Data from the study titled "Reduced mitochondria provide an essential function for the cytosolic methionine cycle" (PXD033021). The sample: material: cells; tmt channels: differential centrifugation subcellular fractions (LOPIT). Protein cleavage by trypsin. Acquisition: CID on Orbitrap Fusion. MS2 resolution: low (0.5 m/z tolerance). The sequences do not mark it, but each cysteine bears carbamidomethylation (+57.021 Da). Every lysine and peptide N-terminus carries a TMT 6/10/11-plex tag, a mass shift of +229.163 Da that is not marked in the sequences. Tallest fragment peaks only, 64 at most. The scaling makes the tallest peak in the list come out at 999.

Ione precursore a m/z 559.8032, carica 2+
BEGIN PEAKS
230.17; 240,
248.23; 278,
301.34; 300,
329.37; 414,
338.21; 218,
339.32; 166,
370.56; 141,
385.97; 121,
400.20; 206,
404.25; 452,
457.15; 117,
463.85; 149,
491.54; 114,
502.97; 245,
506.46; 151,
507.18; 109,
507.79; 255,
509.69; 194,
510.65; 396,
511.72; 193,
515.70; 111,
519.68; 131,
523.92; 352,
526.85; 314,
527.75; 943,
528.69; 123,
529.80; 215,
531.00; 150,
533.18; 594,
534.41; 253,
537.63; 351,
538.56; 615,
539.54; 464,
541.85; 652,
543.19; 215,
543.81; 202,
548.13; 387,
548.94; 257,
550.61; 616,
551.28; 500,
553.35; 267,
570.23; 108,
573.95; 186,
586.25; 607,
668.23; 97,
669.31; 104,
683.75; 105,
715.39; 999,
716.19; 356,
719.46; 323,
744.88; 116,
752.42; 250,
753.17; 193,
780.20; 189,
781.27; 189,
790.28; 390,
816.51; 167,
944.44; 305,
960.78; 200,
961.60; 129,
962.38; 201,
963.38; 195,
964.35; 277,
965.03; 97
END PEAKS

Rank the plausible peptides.
VAGEETQR (prob. 99%)

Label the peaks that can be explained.
715.39: b5; 550.61: precursor-H2O(2+); 586.25: b4; 533.18: y4; 404.25: y3; 329.37: b1; 790.28: y7; 719.46: y6; 944.44: b7; 301.34: a1; 400.20: b2; 816.51: b6; 457.15: b3

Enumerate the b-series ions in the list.
b1, b2, b3, b4, b5, b6 and b7.